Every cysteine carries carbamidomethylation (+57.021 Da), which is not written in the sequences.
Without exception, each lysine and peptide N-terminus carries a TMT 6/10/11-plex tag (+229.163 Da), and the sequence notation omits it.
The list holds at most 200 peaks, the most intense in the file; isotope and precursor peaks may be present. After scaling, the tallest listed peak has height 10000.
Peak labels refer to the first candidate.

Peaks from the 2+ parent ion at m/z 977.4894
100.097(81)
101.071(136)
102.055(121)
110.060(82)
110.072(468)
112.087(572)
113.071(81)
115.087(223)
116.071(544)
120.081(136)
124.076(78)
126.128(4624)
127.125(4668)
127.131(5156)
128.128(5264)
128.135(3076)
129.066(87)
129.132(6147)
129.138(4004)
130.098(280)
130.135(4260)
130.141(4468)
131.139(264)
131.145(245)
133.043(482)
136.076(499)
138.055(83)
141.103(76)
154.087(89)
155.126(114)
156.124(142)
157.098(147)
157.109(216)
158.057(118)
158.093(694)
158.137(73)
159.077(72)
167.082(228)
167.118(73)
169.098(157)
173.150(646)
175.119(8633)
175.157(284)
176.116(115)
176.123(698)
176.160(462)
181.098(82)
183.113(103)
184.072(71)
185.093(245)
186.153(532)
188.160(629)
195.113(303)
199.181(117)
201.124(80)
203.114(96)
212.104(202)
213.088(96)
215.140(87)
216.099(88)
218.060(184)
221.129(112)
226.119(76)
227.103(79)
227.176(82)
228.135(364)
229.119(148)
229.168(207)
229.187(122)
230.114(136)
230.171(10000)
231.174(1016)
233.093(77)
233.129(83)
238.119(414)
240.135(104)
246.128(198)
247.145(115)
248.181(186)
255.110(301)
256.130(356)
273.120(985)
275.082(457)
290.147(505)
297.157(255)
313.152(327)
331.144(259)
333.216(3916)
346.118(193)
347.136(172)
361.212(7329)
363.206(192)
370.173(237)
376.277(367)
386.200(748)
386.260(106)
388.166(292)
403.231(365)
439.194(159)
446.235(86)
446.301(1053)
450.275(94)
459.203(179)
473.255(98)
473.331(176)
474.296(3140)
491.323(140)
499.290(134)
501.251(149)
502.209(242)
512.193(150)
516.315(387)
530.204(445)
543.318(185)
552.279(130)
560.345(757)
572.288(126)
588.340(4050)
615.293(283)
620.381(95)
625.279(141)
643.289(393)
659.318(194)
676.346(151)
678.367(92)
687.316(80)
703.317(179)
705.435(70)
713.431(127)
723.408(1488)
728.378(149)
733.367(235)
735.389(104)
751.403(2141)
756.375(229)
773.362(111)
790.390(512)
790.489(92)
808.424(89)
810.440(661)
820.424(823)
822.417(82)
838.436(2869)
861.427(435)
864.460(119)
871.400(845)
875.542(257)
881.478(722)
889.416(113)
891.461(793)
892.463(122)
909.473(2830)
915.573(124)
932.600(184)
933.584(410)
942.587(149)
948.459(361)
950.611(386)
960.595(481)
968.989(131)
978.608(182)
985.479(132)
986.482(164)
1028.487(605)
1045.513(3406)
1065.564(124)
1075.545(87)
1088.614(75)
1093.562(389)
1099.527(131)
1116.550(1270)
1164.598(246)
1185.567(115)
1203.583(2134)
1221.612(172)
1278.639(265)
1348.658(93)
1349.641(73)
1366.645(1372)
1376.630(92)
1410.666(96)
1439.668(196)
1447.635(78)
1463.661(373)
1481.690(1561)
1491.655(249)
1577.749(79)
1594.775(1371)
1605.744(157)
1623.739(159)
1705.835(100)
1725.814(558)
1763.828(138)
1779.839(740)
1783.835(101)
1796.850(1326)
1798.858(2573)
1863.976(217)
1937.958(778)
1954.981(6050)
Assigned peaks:
internal AG-CO 101.071
imm(R-NH3) 112.087
tag reporter 126.128
tag reporter 127.125
tag reporter 127.131
tag reporter 128.128
tag reporter 128.135
internal AG 129.066
tag reporter 129.132
tag reporter 129.138
tag reporter 130.135
tag reporter 130.141
tag reporter 131.139
tag reporter 131.145
imm(C(cam)) 133.043
imm(Y) 136.076
internal AP-CO 141.103
internal PS-CO 157.098
y1-H2O 157.109
y1-NH3 158.093
internal SA 159.077
internal PS-H2O 167.082
internal AP 169.098
y1 175.119
y1 isotope 176.123
internal PS 185.093
internal LL-CO 199.181
internal LD-CO 201.124
internal SAG 216.099
internal GC 218.060
internal LL 227.176
internal LN 228.135
internal LD 229.119
cleaved tag 230.171
cleaved tag isotope 231.174
internal SAP-H2O 238.119
internal SAP 256.130
y2-NH3 273.120
internal GGC 275.082
y2 290.147
internal PSAG 313.152
internal GCL 331.144
a1 333.216
internal AGGC 346.118
b1 361.212
internal PSAGG 370.173
y3-NH3 386.200
internal GGCL 388.166
y3 403.231
a2 446.301
b2 474.296
y4-NH3 499.290
y4 516.315
internal PSAGGC 530.204
a3 560.345
b3 588.340
y5-NH3 659.318
y5 676.346
a4 723.408
y6 733.367
b4 751.403
y7-NH3 773.362
y7 790.390
a5 810.440
b5-H2O 820.424
b5 838.436
y8 861.427
a6 881.478
b6-H2O 891.461
b6-H2O isotope 892.463
b6 909.473
y9 948.459
y10-NH3 1028.487
y10 1045.513
a8 1065.564
b8-H2O 1075.545
b8 1093.562
y11-NH3 1099.527
y11 1116.550
b9 1164.598
y12-H2O 1185.567
y12 1203.583
b10 1221.612
b11 1278.639
y13 1366.645
y14-NH3 1463.661
Sequence: MLNYSAPSAGGCLLDR
Confidence in the match: near certain, 99%
Molecular formula: C80[13C]4H137N22[15N]O26S2 | Theoretical neutral mass: 1952.9651 Da | Mass error: -0.4 ppm | Intensity explained: 78% | Protein's organism: Homo sapiens | Neutral mass: 1952.964 Da | Stretches of unproven order: none

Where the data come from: The material is from Homo sapiens. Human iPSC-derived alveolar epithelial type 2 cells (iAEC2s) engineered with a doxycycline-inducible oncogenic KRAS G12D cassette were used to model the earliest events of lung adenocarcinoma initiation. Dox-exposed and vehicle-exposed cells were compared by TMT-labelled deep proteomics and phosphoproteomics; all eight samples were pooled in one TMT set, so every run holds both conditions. Sample conditions: strain: iPSC line with NKX2-1 GFP and SFTPC tdTomato reporters; material: iPSC-derived alveolar epithelial type 2 cells; genotype: doxycycline-inducible KRAS G12D in AAVS1; extract: whole proteome; tmt mix: doxycycline vs vehicle. Peptides were generated by digestion with trypsin. Instrument used: Q Exactive HF-X. Peaks come from MaxQuant's processed lists, in which most multiply charged fragments are given as 1+.